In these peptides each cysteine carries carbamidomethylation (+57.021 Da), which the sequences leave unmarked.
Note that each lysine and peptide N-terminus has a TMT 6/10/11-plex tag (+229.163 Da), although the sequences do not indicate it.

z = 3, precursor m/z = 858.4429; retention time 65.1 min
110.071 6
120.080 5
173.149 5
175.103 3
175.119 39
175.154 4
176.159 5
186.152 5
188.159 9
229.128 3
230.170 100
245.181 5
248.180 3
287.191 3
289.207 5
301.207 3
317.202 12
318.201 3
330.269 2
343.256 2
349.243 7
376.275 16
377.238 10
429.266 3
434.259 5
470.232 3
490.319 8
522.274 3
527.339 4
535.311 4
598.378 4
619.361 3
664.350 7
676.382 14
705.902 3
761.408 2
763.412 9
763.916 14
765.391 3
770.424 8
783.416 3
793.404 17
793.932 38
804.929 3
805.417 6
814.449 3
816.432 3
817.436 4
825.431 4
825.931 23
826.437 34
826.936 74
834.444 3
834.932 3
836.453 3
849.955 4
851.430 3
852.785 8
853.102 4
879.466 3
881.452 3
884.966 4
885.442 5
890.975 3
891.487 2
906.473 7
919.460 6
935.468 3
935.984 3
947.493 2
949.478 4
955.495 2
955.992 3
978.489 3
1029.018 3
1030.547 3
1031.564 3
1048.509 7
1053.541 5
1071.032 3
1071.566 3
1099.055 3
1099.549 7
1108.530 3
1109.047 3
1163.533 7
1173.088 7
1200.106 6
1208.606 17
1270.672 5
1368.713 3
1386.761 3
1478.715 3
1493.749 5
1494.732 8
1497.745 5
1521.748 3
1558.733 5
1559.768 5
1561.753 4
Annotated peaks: 376.275 is y1 +K | 490.319 is y2 +N | 619.361 is y3 +E | 676.382 is y4 +G | 805.417 is y5 +E | 919.460 is y6 +N | 1048.509 is y7 +E | 1163.533 is y8 +D | 834.444 is y10^2+ +FK | 890.975 is y11^2+ +L | 955.495 is y12^2+ +E | 1099.055 is y15^2+ +GTE | 377.238 is b1 +F | 434.259 is b2 +G | 535.311 is b3 +T | 664.350 is b4 +E | 906.473 is b6 +EL | 1053.541 is b7 +F | 705.902 is b8^2+ +K | 763.412 is b9^2+ +D | 884.966 is b11^2+ +EN | 949.478 is b12^2+ +E | 1099.549 is b15^2+ +GEN | 825.431 is y10-18^2+ | 825.931 is y10-17^2+ | 349.243 is a1 | 852.785 is prec-17^3+ | 120.080 is Imm-F | 230.170 is intact tag | 763.916 is b9^2+ isotope | 826.437 is y10-17^2+ isotope | 955.992 is y12^2+ isotope
Peptide candidates:
  FGTEELFKDENEGENK [0.90]
Modified residues: only the fixed ones | Molecular formula: C105[13C]12H180N23[15N]3O38 | Monoisotopic mass: 2572.3265 Da | Mass error: -7.6 ppm | Intensity explained: 44% | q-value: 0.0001 | Measured neutral mass: 2572.307 Da | Stretches of unproven order: none

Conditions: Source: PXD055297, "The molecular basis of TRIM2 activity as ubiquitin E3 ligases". Species in the dataset: Homo sapiens and Mus musculus. Sample conditions: method: TMT isobaric labelling, high pH reversed-phase fractionation, nanoLC-MS/MS DDA; fraction: fraction 11. The proteins were cleaved with trypsin. The data were collected using HCD fragmentation.